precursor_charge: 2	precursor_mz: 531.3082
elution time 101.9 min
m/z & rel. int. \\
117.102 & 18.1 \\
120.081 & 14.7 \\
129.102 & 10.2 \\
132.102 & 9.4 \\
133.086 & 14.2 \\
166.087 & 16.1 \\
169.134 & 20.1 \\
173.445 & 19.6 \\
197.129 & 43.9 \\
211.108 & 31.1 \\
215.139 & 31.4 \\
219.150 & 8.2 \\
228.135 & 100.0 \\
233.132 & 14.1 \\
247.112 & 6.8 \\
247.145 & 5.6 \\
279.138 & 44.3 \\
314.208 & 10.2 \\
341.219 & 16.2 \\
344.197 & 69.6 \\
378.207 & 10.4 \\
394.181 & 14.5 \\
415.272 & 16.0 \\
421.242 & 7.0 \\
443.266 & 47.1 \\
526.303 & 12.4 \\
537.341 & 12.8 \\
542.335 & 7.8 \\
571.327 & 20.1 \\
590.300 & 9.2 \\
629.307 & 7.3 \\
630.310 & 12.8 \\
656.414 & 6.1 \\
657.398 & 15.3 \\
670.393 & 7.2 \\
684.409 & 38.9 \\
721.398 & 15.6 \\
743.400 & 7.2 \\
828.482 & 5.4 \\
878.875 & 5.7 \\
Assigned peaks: 132.102 is y1 +I, 279.138 is y2 +M(+15.99), 378.207 is y3 +V, 721.398 is y6 +PVF, 228.135 is b2 +VQ, 341.219 is b3 +I, 537.341 is b5 +PV, 684.409 is b6 +F, 215.139 is y2-CH4SO, 314.208 is y3-CH4SO, 657.398 is y6-CH4SO, 211.108 is b2-NH3, 421.242 is b4-NH3, 656.414 is a6, 344.197 is internal PVF, 394.181 is internal FVM(+15.99), 443.266 is internal PVFV, 590.300 is internal PVFVM(+15.99), 120.081 is Imm-F
Assignment: VQIPVFVM(+15.99)I
Match confidence: 99%
Other possibilities: -
Chemical formula: C51H84N10O12S | Monoisotopic mass: 1060.5991 Da | Intensity explained: 64% | Bonds covered: 6 of 8 | From protein: Copper homeostasis protein cutC homolog (CUTC, Q9NTM9) | Protein positions: 74-82 | Neutral mass: 1060.602 Da | Order not shown by the fragments: V1-Q2, P4-V5

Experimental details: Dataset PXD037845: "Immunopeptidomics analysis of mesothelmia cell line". The sample derives from Homo sapiens. Was there a digestion step? No, the peptides were measured without protease treatment. Instrument | Orbitrap Fusion.